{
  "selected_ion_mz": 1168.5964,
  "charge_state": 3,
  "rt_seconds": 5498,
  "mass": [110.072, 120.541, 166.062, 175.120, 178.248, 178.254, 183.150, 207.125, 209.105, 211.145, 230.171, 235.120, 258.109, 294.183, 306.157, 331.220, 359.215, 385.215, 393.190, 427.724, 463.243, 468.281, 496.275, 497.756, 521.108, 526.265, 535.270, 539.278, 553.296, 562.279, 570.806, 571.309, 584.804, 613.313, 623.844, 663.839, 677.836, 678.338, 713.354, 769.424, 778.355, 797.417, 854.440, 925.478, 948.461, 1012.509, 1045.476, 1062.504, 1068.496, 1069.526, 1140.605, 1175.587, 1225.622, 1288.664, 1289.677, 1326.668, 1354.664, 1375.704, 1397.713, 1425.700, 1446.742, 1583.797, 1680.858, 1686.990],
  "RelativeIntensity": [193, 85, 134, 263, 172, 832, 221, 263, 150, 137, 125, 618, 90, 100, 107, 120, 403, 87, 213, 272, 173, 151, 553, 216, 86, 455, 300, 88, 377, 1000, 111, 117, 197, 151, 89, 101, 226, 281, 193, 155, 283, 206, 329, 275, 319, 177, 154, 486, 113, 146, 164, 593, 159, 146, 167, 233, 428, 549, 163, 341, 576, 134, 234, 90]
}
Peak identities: 110.072 immonium H | 175.120 y(1) | 183.150 internal PL-28 | 207.125 internal PH-28 | 209.105 internal HA | 211.145 internal PL | 230.171 intact tag | 235.120 internal PH | 258.109 internal GEA | 306.157 internal PHA | 331.220 a(1) | 359.215 b(1) | 393.190 internal SPHA | 427.724 b(6)^2+ | 463.243 b(7)^2+ | 468.281 a(2) | 496.275 b(2) | 497.756 b(8)-18^2+ | 526.265 b(9)-18^2+ | 535.270 b(9)^2+ | 553.296 b(3) | 562.279 y(5) | 584.804 b(10)^2+ | 613.313 b(11)^2+ | 677.836 b(12)^2+ | 678.338 b(12)^2+ isotope | 713.354 b(13)^2+ | 769.424 a(5) | 778.355 y(7) | 797.417 b(5) | 854.440 b(6) | 925.478 b(7) | 948.461 y(9) | 1012.509 b(8) | 1045.476 y(10)-17 | 1062.504 y(10) | 1069.526 b(9) | 1175.587 y(11) | 1225.622 b(11) | 1288.664 y(12) | 1289.677 y(12) isotope | 1326.668 a(12) | 1354.664 b(12) | 1375.704 y(13) | 1397.713 a(13) | 1425.700 b(13) | 1446.742 y(14) | 1583.797 y(15) | 1680.858 y(16)
Interpretation: (tmt)-EHGPFGASGVGEAPLTSPHASIINGITDAC(cam)GVR (firm)
PTMs: a TMT 6/10/11-plex tag on the N-terminus and carbamidomethylation on C30
Theoretical neutral mass: 3502.7466 Da
Matched intensity: 85%
Cleavages seen: 23 of 32
Taxon: Desulfitobacterium hafniense
Measured neutral mass: 3502.767 Da
Order taken from the database: P4-F5, P14-S17, G25-I26, T27-D28, A29-V32

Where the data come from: Species of origin: Desulfitobacterium hafniense DCB-2. Recorded for this sample: strain: DCB-2; material: cells; extract: OFF-Gel peptide fraction; fraction: 04. Proteins were proteolysed with trypsin. MS/MS on Orbitrap Fusion Lumos, fragmentation by HCD.